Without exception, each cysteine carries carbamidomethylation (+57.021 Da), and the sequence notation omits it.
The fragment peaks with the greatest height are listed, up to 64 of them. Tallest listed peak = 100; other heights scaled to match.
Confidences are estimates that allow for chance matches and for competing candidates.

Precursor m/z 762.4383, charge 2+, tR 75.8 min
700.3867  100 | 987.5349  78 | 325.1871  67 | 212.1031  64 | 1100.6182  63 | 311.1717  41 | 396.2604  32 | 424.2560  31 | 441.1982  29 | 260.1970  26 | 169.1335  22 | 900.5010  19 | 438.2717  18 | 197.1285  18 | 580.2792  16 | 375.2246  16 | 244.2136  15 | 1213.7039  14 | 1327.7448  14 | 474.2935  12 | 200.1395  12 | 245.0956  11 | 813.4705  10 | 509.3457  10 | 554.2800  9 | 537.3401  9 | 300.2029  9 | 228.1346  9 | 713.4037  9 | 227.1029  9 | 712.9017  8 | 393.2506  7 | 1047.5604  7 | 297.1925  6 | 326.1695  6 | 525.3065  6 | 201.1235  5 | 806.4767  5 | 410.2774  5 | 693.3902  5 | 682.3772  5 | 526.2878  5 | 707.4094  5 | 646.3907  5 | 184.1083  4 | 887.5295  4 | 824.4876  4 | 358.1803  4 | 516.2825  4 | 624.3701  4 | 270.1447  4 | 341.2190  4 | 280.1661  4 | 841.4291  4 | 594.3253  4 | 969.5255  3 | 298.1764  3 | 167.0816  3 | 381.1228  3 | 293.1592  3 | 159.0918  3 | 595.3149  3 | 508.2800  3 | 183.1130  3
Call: VPNIISSIPEVDLK
Posterior probability: 0.99
PTMs: none
Precursor error: +0.9 ppm
Share of listed intensity explained: 86%
Bonds covered: 11 of 13
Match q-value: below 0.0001
Protein: BAR/SH3 domain containing protein (EHI_091530, C4M9E1)
Location: 212-225
Protein's organism: Entamoeba histolytica
Observed mass: 1522.862 Da
Peak labels: {"y6": 700.3867, "y9": 987.5349, "int PNI": 325.1871, "int PN": 212.1031, "y10": 1100.6182, "b3": 311.1717, "a4": 396.2604, "b4": 424.2560, "int PEVD": 441.1982, "y2": 260.1970, "a2": 169.1335, "y8": 900.5010, "int PNII": 438.2717, "b2": 197.1285, "y3": 375.2246, "y11": 1213.7039, "y12": 1327.7448, "y4": 474.2935, "int NI-CO": 200.1395, "y7": 813.4705, "a5": 509.3457, "int PEVDL": 554.2800, "b5": 537.3401, "int NI": 228.1346, "y13 2+ 13C": 713.4037, "int PE": 227.1029, "y13 2+": 712.9017, "int PEV": 326.1695, "int PNIIS": 525.3065, "int IS": 201.1235, "b8-H2O": 806.4767, "b7-H2O": 693.3902, "y6-H2O": 682.3772, "int PN-CO": 184.1083, "b8": 824.4876, "b6": 624.3701, "int NII": 341.2190, "int SIP-H2O": 280.1661, "y9-H2O": 969.5255, "int SIP": 298.1764, "b3-H2O": 293.1592, "int IS-H2O": 183.1130}

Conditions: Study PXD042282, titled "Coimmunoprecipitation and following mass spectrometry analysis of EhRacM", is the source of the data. Organism of origin: Entamoeba histolytica HM-1:IMSS. Experimental condition: strain: HM-1:IMSS; material: trophozoites; genotype: HA-EhRacM overexpression; treatment: DSP crosslinking; medium: BIS medium; extract: anti-HA co-immunoprecipitation eluate. Cleaved with trypsin. Acquisition was done on Orbitrap Fusion Lumos.